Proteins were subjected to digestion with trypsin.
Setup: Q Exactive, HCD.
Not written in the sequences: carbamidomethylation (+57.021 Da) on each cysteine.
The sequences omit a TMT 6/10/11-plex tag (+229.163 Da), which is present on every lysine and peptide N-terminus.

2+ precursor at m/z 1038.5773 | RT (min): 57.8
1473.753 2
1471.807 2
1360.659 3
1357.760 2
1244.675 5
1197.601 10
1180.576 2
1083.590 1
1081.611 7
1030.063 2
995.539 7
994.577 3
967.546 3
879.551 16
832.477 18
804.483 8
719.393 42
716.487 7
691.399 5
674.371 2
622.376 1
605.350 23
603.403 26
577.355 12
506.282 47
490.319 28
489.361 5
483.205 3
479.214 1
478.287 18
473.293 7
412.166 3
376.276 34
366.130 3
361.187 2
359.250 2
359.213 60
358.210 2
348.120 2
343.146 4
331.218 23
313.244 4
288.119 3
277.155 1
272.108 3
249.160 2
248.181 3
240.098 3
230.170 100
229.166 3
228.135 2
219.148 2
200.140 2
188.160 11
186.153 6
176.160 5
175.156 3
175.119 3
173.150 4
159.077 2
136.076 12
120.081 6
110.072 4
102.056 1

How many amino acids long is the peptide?
Residue count: 13.

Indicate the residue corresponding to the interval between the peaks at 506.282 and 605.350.
Gap of 99.068 observed, consistent with residue mass 99.068 for valine (V).

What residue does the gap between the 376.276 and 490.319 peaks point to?
That is a gap of 114.043, so it matches asparagine (N) (residue mass 114.043).

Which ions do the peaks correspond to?
376.276 y1+ +K, 490.319 y2+ +N, 603.403 y3+ +L, 716.487 y4+ +I, 879.551 y5+ +Y, 994.577 y6+ +D, 1081.611 y7+ +S, 1244.675 y8+ +Y, 1357.760 y9+ +L, 1471.807 y10+ +N, 359.213 b1+ +E, 506.282 b2+ +F, 605.350 b3+ +V, 719.393 b4+ +N, 832.477 b5+ +L, 995.539 b6+ +Y, 1197.601 b8+ +SD, 1360.659 b9+ +Y, 1473.753 b10+ +I, 359.250 y1-NH3+, 473.293 y2-NH3+, 1180.576 b8-NH3+, 331.218 a1+, 478.287 a2+, 577.355 a3+, 691.399 a4+, 804.483 a5+, 967.546 a6+, 1030.063 prec-NH3++, 200.140 int(NL-CO), 228.135 int(NL), 249.160 int(LY-CO), 277.155 int(LY), 348.120 int(YSD-H2O), 361.187 int(FVN), 366.130 int(YSD), 479.214 int(LYSD), 102.056 imm E, 120.081 imm F, 136.076 imm Y, 230.170 whole tag

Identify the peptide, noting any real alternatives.
EFVNLYSDYILNK 99%

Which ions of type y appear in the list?
y1, y2, y3, y4, y5, y6, y7, y8, y9 and y10.

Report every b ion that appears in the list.
b1, b2, b3, b4, b5, b6, b8, b9 and b10.

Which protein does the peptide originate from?
Ubiquitin-protein ligase E3A (Ube3a, O08759), residues 707 to 719.

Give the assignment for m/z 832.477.
The identity of the m/z 832.477 peak is b5+: the first 5 residues (EFVNL), charge 1+.